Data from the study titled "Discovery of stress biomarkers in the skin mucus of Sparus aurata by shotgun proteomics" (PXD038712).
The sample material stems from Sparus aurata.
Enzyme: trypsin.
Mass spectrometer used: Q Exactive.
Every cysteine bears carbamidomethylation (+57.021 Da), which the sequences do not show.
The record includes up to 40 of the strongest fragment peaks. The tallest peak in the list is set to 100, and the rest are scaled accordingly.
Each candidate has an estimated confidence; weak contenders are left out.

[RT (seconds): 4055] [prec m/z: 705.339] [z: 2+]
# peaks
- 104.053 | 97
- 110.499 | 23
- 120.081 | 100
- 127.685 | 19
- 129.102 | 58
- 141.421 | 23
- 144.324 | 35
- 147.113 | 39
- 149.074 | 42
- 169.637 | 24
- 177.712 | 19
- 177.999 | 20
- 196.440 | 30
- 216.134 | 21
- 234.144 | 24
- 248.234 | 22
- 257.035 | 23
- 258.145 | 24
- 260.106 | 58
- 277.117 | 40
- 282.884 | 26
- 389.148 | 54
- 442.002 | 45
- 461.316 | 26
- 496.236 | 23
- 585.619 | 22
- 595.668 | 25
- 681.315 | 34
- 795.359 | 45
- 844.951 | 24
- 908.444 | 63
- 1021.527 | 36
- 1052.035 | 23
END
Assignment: MQELLNGQDFSK
Conf.: high, 99%
Mods: none | Chemical formula: C60H96N16O21S | Calculated mass: 1408.6657 Da | Matched intensity: 55% | Backbone bonds with an ion: 8 of 11 | From protein: EH domain-containing protein 1 (EHD1, A0A671WGY5) | Residues: 354-365 | Organism: Sparus aurata | Precursor neutral mass: 1408.663 Da
Peak assignments: 104.053: immonium M, 120.081: immonium F, 129.102: y1-H2O, 147.113: y1, 216.134: y2-H2O, 234.144: y2, 260.106: b2, 389.148: b3, 496.236: y4, 681.315: y6, 795.359: y7, 908.444: y8, 1021.527: y9